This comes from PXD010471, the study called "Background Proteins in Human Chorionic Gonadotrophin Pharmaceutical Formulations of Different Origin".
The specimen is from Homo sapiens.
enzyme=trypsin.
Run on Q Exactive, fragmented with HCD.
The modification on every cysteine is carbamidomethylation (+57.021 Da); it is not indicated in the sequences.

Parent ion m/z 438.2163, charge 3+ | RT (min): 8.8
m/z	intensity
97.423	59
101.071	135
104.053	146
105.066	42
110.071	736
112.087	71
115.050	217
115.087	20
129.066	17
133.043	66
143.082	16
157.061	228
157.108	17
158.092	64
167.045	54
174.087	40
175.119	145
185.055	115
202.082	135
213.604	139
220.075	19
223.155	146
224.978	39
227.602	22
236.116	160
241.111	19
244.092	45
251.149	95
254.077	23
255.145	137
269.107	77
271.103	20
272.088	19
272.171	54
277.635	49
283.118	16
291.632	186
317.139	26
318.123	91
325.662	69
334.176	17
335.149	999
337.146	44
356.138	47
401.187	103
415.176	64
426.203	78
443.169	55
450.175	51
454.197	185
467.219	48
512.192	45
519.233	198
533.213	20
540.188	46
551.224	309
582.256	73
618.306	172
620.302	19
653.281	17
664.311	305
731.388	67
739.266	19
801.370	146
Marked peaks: 175.119 -> y1, 272.171 -> y2, 519.233 -> y4, 618.306 -> y5, 731.388 -> y6, 317.139 -> b2, 454.197 -> b3, 227.602 -> b3++, 582.256 -> b4, 291.632 -> b4++, 157.108 -> y1-H2O, 158.092 -> y1-NH3, 255.145 -> y2-NH3, 415.176 -> y3-NH3, 283.118 -> b4-NH3++, 426.203 -> a3, 101.071 -> immonium Q, 110.071 -> immonium H, 112.087 -> immonium R-NH3, 133.043 -> immonium C(cam)
ID: RCHQLVSCPR
Est. probability: 99%
Other candidates: n/a
Monoisotopic mass: 1311.6288 Da
Error: -1.3 ppm
Intensity explained: 36%
Bond coverage: 7 of 9
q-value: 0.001
Taxon: Homo sapiens
Residues whose order the peaks leave open: R1-C2, S7-C8